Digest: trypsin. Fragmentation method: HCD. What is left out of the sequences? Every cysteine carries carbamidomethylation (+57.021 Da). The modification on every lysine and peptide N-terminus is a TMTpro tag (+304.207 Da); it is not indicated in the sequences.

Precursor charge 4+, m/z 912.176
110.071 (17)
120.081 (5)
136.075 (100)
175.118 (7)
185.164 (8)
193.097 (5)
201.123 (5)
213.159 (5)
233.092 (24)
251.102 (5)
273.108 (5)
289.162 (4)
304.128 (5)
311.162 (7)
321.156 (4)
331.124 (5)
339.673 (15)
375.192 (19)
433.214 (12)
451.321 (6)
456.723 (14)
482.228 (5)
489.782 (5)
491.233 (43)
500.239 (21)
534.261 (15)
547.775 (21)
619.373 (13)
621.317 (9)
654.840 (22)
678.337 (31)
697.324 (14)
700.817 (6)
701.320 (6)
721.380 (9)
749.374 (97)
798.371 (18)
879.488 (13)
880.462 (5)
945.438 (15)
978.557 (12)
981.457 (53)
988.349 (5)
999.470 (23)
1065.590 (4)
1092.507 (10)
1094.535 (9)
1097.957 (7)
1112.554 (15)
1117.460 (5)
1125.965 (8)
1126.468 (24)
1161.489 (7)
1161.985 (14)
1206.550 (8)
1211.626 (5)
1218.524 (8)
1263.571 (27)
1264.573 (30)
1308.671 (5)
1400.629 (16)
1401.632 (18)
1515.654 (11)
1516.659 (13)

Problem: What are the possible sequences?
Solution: SNDGAYSLVLAGGYEDDVDHGNFFTYTGSGGR, 0.99

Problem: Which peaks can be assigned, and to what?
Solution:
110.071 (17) [immonium H]
120.081 (5) [immonium F]
136.075 (100) [immonium Y]
175.118 (7) [y1]
185.164 (8) [internal-LV-CO]
193.097 (5) [?]
201.123 (5) [internal-SL]
213.159 (5) [internal-LV]
233.092 (24) [internal-YS-H2O]
251.102 (5) [internal-YS]
273.108 (5) [?]
289.162 (4) [y3]
304.128 (5) [?]
311.162 (7) [?]
321.156 (4) [?]
331.124 (5) [?]
339.673 (15) [?]
375.192 (19) [?]
433.214 (12) [y5]
451.321 (6) [?]
456.723 (14) [?]
482.228 (5) [?]
489.782 (5) [?]
491.233 (43) [?]
500.239 (21) [?]
534.261 (15) [y6]
547.775 (21) [?]
619.373 (13) [?]
621.317 (9) [b3]
654.840 (22) [?]
678.337 (31) [b4]
697.324 (14) [y7]
700.817 (6) [y13^2+]
701.320 (6) [y13^2+ isotope]
721.380 (9) [a5]
749.374 (97) [b5]
798.371 (18) [y8]
879.488 (13) [?]
880.462 (5) [?]
945.438 (15) [y9]
978.557 (12) [?]
981.457 (53) [b7-H2O]
988.349 (5) [?]
999.470 (23) [b7]
1065.590 (4) [?]
1092.507 (10) [y10]
1094.535 (9) [b8-H2O]
1097.957 (7) [?]
1112.554 (15) [b8]
1117.460 (5) [y21-NH3^2+]
1125.965 (8) [y21^2+]
1126.468 (24) [?]
1161.489 (7) [y22^2+]
1161.985 (14) [y22^2+ isotope]
1206.550 (8) [y11]
1211.626 (5) [b9]
1218.524 (8) [?]
1263.571 (27) [y12]
1264.573 (30) [y12 isotope]
1308.671 (5) [?]
1400.629 (16) [y13]
1401.632 (18) [y13 isotope]
1515.654 (11) [y14]
1516.659 (13) [y14 isotope]

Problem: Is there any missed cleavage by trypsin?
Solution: Zero missed sites.

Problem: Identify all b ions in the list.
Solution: b3, b4, b5, b7, b8 and b9.